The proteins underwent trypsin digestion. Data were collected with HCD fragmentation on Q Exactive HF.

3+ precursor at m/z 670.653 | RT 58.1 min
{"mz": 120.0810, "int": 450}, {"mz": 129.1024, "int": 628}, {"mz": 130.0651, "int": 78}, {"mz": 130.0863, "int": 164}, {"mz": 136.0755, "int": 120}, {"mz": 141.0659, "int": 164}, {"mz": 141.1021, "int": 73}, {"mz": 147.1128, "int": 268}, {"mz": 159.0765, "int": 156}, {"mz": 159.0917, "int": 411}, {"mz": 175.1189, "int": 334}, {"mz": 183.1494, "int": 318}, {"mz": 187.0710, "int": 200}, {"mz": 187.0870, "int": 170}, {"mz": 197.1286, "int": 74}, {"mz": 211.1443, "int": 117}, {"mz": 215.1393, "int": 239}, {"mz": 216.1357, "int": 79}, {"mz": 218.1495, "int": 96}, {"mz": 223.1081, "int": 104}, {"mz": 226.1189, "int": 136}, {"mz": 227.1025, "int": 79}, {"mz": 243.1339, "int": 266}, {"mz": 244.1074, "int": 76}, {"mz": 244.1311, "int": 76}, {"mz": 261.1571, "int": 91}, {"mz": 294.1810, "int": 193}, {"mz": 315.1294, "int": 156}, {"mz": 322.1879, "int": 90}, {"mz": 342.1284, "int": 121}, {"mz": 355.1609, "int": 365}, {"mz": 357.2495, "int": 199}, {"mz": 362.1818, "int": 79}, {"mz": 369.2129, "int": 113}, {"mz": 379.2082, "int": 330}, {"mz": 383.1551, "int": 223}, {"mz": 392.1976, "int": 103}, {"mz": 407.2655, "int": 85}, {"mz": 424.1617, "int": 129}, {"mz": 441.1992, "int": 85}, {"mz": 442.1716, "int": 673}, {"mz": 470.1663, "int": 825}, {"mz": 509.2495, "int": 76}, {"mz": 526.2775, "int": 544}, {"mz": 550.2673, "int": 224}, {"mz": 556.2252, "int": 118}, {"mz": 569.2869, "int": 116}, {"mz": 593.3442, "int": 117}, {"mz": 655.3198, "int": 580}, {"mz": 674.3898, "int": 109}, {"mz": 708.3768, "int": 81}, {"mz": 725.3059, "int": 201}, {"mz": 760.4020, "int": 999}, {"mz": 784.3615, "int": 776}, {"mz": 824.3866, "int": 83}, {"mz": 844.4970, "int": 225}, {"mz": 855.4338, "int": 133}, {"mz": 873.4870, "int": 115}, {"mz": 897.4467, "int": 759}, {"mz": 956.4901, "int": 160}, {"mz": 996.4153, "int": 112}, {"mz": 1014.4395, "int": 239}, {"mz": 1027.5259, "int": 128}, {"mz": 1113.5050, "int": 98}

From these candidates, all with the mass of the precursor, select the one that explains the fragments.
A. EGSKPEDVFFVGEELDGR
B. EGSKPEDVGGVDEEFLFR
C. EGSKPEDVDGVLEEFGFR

Choose C, EGSKPEDVDGVLEEFGFR. Match counts for b and y ions: 2 for A, 3 for B and 10 for C.

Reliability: firm
What each peak is:
- immonium F, 120.0810
- a2, 159.0765
- y1, 175.1189
- b2, 187.0710
- y2, 322.1879
- internal PED, 342.1284
- y3-NH3, 362.1818
- y3, 379.2082
- internal PEDV, 441.1992
- y4-NH3, 509.2495
- y4, 526.2775
- internal PEDVD, 556.2252
- y5, 655.3198
- b7-H2O, 725.3059
- y6, 784.3615
- y7, 897.4467
- b10, 1014.4395
- b11, 1113.5050